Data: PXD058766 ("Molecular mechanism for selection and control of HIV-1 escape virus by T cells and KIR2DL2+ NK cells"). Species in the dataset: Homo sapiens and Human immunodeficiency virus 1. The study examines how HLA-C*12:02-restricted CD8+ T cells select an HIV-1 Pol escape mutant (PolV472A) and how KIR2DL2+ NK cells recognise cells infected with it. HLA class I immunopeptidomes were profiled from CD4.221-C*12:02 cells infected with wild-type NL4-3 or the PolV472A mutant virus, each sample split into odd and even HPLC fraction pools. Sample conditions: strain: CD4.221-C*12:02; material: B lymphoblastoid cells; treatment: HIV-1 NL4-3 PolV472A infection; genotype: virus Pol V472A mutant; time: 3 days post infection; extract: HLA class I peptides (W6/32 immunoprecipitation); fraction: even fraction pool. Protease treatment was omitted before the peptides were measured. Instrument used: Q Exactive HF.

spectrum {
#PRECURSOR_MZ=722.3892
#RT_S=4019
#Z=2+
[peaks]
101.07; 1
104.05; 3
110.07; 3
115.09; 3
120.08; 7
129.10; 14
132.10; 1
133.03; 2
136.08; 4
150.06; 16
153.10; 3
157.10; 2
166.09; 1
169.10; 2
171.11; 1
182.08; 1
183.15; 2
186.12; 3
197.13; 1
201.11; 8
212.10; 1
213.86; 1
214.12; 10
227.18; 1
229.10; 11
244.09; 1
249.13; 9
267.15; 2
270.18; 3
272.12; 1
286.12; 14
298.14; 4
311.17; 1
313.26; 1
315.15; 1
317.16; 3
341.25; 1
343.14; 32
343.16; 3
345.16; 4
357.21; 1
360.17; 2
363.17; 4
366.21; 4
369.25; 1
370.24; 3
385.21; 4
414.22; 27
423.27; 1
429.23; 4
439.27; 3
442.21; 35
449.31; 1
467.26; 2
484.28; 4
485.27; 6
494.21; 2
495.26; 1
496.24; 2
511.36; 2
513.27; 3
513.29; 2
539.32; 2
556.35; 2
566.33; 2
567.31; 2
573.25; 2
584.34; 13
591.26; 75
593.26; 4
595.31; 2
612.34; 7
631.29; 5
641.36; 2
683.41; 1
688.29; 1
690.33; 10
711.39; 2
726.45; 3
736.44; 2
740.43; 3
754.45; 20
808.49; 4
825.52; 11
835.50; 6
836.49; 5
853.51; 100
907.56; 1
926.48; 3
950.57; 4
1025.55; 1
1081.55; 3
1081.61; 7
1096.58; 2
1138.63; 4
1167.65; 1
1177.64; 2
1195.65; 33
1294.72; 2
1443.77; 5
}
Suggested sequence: KIQDVGLVPMGGVM
Confidence: confident, 99%
Close rivals: none
Share of listed intensity explained: 77%
Bond coverage: 11 of 13
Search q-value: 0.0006
Protein match: Large ribosomal subunit protein bL12m (MRPL12, P52815)
Taxon: Homo sapiens
Order taken from the database: K1-Q3
Interpreted peaks:
Imm-Q 101.07
Imm-M 104.05
int. VG-CO 129.10
y1 150.06
int. VG 157.10
int. GL 171.11
int. VP 197.13
int. PM-CO 201.11
int. GGV 214.12
int. PM 229.10
int. QD 244.09
y2 249.13
int. VGL 270.18
int. DVG 272.12
int. PMG 286.12
int. PMGG 343.14
int. QDV 343.16
y4-H2O 345.16
y4 363.17
int. VGLV 369.25
b3 370.24
int. DVGL 385.21
int. PMGGV 442.21
b4-H2O 467.26
b4 485.27
y5 494.21
a5 556.35
b5-H2O 566.33
b5-NH3 567.31
b5 584.34
y6 591.26
b6 641.36
y7 690.33
a7 726.45
b7-H2O 736.44
b7 754.45
a8 825.52
b8-H2O 835.50
b8-NH3 836.49
b8 853.51
b9 950.57
b10 1081.61
b11 1138.63
a12 1167.65
b12-H2O 1177.64
b12 1195.65
b13 1294.72
parent 1443.77